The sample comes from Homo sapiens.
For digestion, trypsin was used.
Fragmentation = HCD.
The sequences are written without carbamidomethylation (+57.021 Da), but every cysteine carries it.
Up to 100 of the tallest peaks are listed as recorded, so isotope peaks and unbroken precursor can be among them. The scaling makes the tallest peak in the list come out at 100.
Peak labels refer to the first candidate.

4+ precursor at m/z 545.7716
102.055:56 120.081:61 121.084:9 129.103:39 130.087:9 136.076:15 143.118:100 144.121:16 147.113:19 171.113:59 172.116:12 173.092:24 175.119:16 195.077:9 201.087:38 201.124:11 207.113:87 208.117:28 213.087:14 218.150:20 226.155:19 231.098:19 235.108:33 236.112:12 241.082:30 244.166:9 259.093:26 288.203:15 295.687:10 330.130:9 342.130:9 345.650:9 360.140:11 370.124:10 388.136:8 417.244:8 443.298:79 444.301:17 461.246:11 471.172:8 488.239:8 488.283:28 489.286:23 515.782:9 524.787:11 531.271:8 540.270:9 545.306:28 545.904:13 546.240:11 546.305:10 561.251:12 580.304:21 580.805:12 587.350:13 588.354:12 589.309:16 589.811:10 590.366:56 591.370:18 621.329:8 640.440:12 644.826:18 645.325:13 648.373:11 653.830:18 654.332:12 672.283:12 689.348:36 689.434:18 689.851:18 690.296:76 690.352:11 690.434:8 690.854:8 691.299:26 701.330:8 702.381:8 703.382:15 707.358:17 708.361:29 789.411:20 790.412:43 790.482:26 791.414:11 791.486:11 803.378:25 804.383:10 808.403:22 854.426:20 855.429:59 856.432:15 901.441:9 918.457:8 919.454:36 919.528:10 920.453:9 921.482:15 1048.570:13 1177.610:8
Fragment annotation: y1 (147.113), y2 (218.150), y4 (443.298), y5 (590.366), y5^2 (295.687), y6 (689.434), y7 (790.482), y8 (919.528), y9 (1048.570), y9^2 (524.787), y10 (1177.610), y10^2 (589.309), y11^2 (653.830), y12^2 (689.348), b5 (561.251), b6 (690.296), b6^2 (345.650), b7 (803.378), y1-18 (129.103), y1-17 (130.087), y2-17 (201.124), y9-18^2 (515.782), y10-18^2 (580.304), y11-18^2 (644.826), b6-18 (672.283), internal-AEE (330.130), internal-TEE-18 (342.130), internal-TEE (360.140), internal-EEE-18 (370.124), internal-EEE (388.136), internal-KTEE (488.239), imm E (102.055), imm F (120.081), imm F M+1 (121.084), y4 M+1 (444.301), y10-18^2 M+1 (580.805), y10^2 M+1 (589.811), y5 M+1 (591.370), y11-18^2 M+1 (645.325), y11^2 M+1 (654.332), y12^2 M+1 (689.851), y12^2 M+2 (690.352), y12^2 M+3 (690.854), y7 M+1 (791.486), b7 M+1 (804.383)
Candidates: {"SDKTEEIAEEEETVFPKAK": 0.99}
Explained intensity: 44% | Cleavages seen: 13 of 18 | From protein: Nucleolar RNA helicase 2 (DDX21, Q9NR30) | Location: 38-56 | Protein's organism: Homo sapiens | Stretches of unproven order: S1-E5, P16-K17